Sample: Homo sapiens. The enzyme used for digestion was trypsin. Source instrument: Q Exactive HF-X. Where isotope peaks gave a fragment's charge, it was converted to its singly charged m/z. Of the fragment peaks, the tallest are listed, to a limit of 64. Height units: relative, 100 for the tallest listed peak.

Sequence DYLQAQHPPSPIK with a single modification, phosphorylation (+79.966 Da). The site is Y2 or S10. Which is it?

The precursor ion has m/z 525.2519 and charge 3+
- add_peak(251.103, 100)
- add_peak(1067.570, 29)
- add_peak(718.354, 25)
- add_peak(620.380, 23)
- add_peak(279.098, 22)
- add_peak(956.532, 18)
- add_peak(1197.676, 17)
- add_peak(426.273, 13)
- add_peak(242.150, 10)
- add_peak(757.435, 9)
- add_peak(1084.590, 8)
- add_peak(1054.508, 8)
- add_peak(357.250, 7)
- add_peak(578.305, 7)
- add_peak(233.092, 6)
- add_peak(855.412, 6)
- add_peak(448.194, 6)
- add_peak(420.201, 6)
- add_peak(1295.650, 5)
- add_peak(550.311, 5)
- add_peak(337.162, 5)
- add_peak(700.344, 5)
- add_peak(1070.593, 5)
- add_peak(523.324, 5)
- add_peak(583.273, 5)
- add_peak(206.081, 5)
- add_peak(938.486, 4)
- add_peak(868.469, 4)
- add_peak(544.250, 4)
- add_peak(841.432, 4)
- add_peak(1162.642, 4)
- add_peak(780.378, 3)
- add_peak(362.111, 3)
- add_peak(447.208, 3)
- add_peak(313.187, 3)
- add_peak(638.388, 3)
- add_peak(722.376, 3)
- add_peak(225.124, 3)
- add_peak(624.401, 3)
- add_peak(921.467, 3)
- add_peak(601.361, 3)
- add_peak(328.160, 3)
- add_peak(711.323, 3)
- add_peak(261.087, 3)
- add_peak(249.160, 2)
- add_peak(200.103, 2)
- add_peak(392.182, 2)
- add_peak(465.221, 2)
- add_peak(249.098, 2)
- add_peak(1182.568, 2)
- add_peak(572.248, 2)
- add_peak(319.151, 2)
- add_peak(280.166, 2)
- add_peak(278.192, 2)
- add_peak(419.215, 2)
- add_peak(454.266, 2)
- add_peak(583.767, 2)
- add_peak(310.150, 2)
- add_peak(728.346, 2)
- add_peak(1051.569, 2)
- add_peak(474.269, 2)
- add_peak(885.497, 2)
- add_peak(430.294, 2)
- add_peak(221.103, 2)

site: S10 | peptide: DYLQAQHPPS(ph)PIK. The ion evidence from b_2 at 279.098, y_6 at 718.354 and y_9 at 1054.508 matches a modified S10 and not a modification on Y2.

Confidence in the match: 99%
Fragment matches: 200.10 (int. QA) | 242.15 (int. LQ) | 251.10 (a_2) | 261.09 (b_2-H2O) | 279.10 (b_2) | 313.19 (int. LQA) | 328.16 (int. QAQ) | 337.16 (int. AQH) | 357.25 (y_3) | 362.11 (int. PPS(ph)) | 392.18 (b_3) | 426.27 (y_4-H3PO4) | 465.22 (int. QAQH) | 523.32 (y_5-H3PO4) | 572.25 (int. PPS(ph)PI) | 583.27 (y_10-NH3(2+)) | 620.38 (y_6-H3PO4) | 700.34 (y_6-H2O) | 718.35 (y_6) | 757.44 (y_7-H3PO4) | 855.41 (y_7) | 885.50 (y_8-H3PO4) | 956.53 (y_9-H3PO4) | 1054.51 (y_9) | 1084.59 (y_10-H3PO4) | 1182.57 (y_10) | 1197.68 (y_11-H3PO4) | 1295.65 (y_11)